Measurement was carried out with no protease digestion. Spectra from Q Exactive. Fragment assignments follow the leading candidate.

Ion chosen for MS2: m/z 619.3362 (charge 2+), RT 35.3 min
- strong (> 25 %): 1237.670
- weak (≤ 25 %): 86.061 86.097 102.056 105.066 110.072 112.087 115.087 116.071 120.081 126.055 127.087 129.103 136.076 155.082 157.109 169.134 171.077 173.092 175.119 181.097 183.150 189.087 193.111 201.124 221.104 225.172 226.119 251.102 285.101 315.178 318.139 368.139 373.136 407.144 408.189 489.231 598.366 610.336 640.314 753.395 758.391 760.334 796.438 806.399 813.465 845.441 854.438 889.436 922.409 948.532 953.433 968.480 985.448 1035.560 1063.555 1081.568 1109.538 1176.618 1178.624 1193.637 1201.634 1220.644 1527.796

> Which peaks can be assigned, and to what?
1237.67 is precursor | 136.08 is imm. Y | 86.10 is imm. L/I | 1081.57 is y(9) | 175.12 is y(1) | 968.48 is y(8) | 813.47 is b(7) | 610.34 is precursor-H2O²⁺ | 112.09 is imm. R-NH3 | 1063.56 is b(9) | 753.40 is y(6) | 1035.56 is a(9) | 854.44 is y(7) | 598.37 is b(5) | 640.31 is y(5) | 157.11 is y(1)-H2O | 796.44 is b(7)-NH3 | 408.19 is y(3)-NH3

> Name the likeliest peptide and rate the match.
RLNTLSQYSR 0.99

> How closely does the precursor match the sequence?
Compared with the calculated m/z (619.3360), the error amounts to +0.3 ppm.